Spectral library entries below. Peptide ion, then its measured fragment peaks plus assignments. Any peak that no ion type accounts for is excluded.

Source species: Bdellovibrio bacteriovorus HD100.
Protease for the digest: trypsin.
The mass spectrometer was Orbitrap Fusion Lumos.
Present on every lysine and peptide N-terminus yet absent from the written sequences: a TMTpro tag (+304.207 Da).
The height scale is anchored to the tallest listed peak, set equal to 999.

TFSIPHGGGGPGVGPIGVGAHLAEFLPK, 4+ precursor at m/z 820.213
[110.071,158] "H immonium"
[207.123,47] "internal PH-28"
[235.118,62] "internal PH"
[251.149,22] "internal HL"
[305.213,34] "intact tag"
[406.262,34] "b1"
[451.319,105] "y1"
[463.203,27] "internal PHGGGG"
[494.282,86] "b6^2+"
[522.793,56] "b7^2+"
[548.372,999] "y2"
[551.302,48] "b8^2+"
[553.330,35] "b2"
[579.814,71] "b9^2+"
[608.325,145] "b10^2+"
[622.351,69] "b3-18"
[640.362,238] "b3"
[661.455,155] "y3"
[685.361,144] "b12^2+"
[719.720,148] "b21^3+"
[720.055,214] "b21^3+ iso1"
[734.895,174] "b13^2+"
[753.445,426] "b4"
[763.406,249] "b14^2+"
[808.523,105] "y4"
[824.108,115] "b24^3+"
[868.473,81] "b16^2+"
[896.984,101] "b17^2+"
[905.531,48] "y15^2+"
[937.567,79] "y5"
[946.517,54] "b18^2+"
[947.020,73] "b18^2+ iso1"
[975.029,86] "b19^2+"
[987.557,46] "b6"
[1008.602,136] "y6"
[1010.545,128] "b20^2+"
[1121.690,43] "y7"
[1146.143,34] "y22^2+"
[1215.647,25] "b10"
Reliability: near certain, 99%

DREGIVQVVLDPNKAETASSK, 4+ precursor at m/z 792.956
[228.134,21] "internal VQ"
[305.214,68] "intact tag"
[420.241,69] "b1"
[438.249,26] "b5^2+"
[451.319,108] "y1"
[479.269,22] "b6-17^2+"
[487.782,56] "b6^2+"
[538.352,112] "y2"
[543.301,26] "b7-17^2+"
[547.652,32] "y10^3+"
[551.812,370] "b7^2+"
[601.346,480] "b8^2+"
[625.383,215] "y3"
[644.404,39] "internal PNK"
[650.880,431] "b9^2+"
[696.421,156] "y4"
[707.421,201] "b10^2+"
[764.935,999] "b11^2+"
[797.467,223] "y5"
[820.976,939] "y10^2+"
[825.133,54] "b17^3+"
[844.488,51] "internal PNKAE"
[858.461,76] "b5-17"
[878.489,148] "y11^2+"
[926.512,151] "y6"
[935.028,127] "y12^2+"
[984.564,91] "y13^2+"
[997.549,210] "y7"
[1102.619,56] "b7"
[1173.697,44] "a8"
[1186.673,24] "b16^2+"
[1201.690,55] "b8"
[1300.758,61] "b9"
[1413.835,68] "b10"
[1511.839,22] "b11-17"
[1528.862,443] "b11"
Reliability: near certain, 99%